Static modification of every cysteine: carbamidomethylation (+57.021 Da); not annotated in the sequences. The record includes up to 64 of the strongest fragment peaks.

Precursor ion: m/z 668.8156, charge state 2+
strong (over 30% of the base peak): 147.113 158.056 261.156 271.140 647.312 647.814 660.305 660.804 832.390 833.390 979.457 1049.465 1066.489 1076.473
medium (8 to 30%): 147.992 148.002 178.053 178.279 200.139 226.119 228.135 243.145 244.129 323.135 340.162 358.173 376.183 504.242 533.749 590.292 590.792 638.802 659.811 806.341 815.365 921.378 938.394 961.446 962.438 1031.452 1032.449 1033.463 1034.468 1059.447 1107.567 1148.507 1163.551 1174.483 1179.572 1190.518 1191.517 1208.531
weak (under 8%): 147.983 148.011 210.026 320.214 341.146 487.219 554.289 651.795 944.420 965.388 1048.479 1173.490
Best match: (carb)-NISFGRDQDNK (0.90)
Mods: carbamylation on the N-terminus
Monoisotopic mass: 1335.6167 Da
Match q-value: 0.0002
Neutral mass: 1335.617 Da
Order not shown by the fragments: G5-D7
Interpreted peaks: 147.113: y1 | 158.056: b1 | 243.145: a2 | 244.129: y2-NH3 | 261.156: y2 | 271.140: b2 | 340.162: b3-H2O | 341.146: b3-NH3 | 358.173: b3 | 376.183: y3 | 487.219: y4-NH3 | 504.242: y4 | 533.749: y9^2 | 590.292: y10^2 | 590.792: y10^2 isotope | 659.811: precursor-H2O^2 | 660.305: precursor-NH3^2 | 660.804: precursor-NH3^2 isotope | 832.390: y7 | 833.390: b7 | 944.420: b8-NH3 | 961.446: b8 | 962.438: y8-NH3 | 979.457: y8 | 1048.479: y9-H2O | 1049.465: y9-NH3 | 1059.447: b9-NH3 | 1066.489: y9 | 1076.473: b9 | 1173.490: b10-NH3 | 1179.572: y10 | 1190.518: b10 | 1191.517: b10 isotope

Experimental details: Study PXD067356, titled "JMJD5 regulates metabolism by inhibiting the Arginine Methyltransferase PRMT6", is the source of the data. Organisms in this study: Homo sapiens and Mus musculus. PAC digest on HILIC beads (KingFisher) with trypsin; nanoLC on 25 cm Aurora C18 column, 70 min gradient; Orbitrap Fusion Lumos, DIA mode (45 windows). Digestion of the proteins employed trypsin. Data were collected with HCD fragmentation on Orbitrap Fusion Lumos.